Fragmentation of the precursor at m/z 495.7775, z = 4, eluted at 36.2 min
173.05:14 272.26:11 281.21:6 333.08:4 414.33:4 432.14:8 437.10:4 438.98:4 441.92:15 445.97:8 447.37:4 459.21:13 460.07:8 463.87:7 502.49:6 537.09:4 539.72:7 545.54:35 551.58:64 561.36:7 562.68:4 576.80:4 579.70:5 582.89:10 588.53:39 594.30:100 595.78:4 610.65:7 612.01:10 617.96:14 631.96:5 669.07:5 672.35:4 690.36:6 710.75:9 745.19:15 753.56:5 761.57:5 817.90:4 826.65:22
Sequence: SLKYTQRKLTAEERKE
Probability: 99%
PTMs: none; Molecular formula: C85H146N26O28; Precursor error: +0.5 ppm; Matched intensity: 50%; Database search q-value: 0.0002
Labelled peaks: a2+ (173.05); y4++ (281.21); y3-H2O+ (414.33); y3+ or y7++ (432.14); y13-H2O+++ (545.54); y4+ (561.36); y14+++ (594.30); b10++ (610.65); b15+++ (612.01); y5-H2O+ (672.35); y5+ (690.36); b12++ (710.75); y12++ (745.19); y6+ (761.57); y13++ (826.65)

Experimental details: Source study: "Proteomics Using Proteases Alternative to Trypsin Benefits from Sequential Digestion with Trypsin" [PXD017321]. The material is from Schizosaccharomyces pombe OY26. Recorded for this sample: strain: oy26; material: whole cell lysate; extract: in-gel digest with GluC. The proteins underwent Glu-C digestion. Mass spectrometer: LTQ Orbitrap Elite. Fragmentation method: CID. Fragment m/z values are accurate only to about 0.5.